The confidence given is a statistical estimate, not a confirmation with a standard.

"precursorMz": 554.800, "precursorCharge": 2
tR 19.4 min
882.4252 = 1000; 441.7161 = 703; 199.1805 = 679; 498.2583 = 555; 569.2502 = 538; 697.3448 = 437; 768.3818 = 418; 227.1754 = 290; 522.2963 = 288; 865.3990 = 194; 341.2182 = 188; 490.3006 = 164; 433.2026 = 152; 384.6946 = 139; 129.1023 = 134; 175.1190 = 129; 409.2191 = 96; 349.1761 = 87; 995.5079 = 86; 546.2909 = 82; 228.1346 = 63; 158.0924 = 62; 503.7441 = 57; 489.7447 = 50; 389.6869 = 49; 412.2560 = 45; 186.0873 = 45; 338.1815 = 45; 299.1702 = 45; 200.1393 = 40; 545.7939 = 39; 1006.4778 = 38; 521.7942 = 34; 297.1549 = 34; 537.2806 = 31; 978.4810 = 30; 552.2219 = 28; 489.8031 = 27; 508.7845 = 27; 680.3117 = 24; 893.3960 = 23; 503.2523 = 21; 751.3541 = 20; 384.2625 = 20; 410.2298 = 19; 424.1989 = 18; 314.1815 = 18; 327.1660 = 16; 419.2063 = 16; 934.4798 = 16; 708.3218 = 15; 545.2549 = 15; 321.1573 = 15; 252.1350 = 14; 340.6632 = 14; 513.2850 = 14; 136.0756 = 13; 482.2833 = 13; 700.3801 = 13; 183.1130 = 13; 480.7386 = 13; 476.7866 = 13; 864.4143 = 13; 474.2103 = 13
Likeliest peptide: LLNAKC(+57.02)AYR
Confidence in the match: 0.99
Mods: carbamidomethylation on C6; Calculated monoisotopic mass: 1107.5859 Da; Intensity explained: 85%; Cleavages seen: 8 of 8
Assignments: 136.08 = Y immonium, 158.09 = y1-NH3, 175.12 = y1, 186.09 = internal-NA, 199.18 = a2, 200.14 = internal-AK, 227.18 = b2, 228.13 = internal-LN, 299.17 = internal-LNA, 314.18 = internal-NAK, 321.16 = y2-NH3, 338.18 = y2, 340.66 = y5-NH3++, 341.22 = b3, 349.18 = y5++, 384.26 = a4, 384.69 = y6++, 409.22 = y3, 412.26 = b4, 433.20 = y7-NH3++, 441.72 = y7++, 474.21 = internal-NAKC(+57.02), 489.74 = y8-NH3++, 498.26 = y8++, 545.79 = precursor-H2O++, 546.29 = precursor-NH3++, 552.22 = y4-NH3, 569.25 = y4, 680.31 = y5-NH3, 697.34 = y5, 700.38 = b6, 751.35 = y6-NH3, 768.38 = y6, 865.40 = y7-NH3, 882.43 = y7, 934.48 = b8, 978.48 = y8-NH3, 995.51 = y8

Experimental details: The sample: run type: standard. MS2 fragmentation method: HCD. Origin: chemical peptide synthesis.